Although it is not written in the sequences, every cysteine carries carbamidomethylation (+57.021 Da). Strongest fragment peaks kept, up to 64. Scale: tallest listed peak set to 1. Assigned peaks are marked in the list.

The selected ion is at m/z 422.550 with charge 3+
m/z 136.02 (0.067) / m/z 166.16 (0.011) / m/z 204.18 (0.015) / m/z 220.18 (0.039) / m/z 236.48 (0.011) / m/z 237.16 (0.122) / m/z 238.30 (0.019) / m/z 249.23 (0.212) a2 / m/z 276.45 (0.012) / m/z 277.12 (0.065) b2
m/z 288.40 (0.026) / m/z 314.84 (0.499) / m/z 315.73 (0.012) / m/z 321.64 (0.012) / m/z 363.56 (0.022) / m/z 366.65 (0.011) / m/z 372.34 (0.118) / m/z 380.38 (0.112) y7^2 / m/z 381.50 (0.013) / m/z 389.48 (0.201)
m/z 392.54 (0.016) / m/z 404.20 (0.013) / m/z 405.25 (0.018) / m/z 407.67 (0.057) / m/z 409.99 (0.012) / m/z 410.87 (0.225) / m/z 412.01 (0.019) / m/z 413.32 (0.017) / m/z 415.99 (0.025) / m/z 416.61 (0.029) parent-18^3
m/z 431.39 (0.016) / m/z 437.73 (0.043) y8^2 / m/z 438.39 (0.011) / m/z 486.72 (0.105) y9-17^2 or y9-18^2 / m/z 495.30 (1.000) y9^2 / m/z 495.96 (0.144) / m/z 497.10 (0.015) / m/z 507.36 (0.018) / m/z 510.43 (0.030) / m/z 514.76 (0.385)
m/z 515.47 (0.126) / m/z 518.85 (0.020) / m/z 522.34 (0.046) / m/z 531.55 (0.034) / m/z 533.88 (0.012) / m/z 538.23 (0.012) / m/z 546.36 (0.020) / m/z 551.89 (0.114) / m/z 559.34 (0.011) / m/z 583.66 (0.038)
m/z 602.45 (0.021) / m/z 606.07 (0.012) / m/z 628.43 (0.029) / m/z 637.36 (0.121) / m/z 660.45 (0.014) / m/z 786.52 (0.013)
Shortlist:
1. YIDDVNDKVGK (confidence 99%)
Chemical formula: C55H88N14O20
Monoisotopic mass: 1264.6299 Da
Cleavages seen: 3 of 10
Measured neutral mass: 1264.628 Da

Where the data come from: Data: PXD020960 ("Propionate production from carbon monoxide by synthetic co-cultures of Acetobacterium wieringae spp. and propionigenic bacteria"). The study covers Acetobacterium wieringae and Anaerotignum neopropionicum DSM 3847. Sample details: strain: Acetobacterium wieringae strain JM + Anaerotignum neopropionicum DSM 3847; material: cell pellet; treatment: carbon monoxide with 20 mM acetate; medium: basal medium with 1 mM formate, 0.1 g/L yeast extract, 20 mM acetate, CO/N2/CO2 (50:30:20) headspace; time: day 15; extract: SDS lysate, in-gel trypsin digest; fraction: gel slice 2. Proteins were digested with trypsin. MS instrument: LTQ Orbitrap | fragmentation: CID. Fragment tolerance: 0.5 m/z.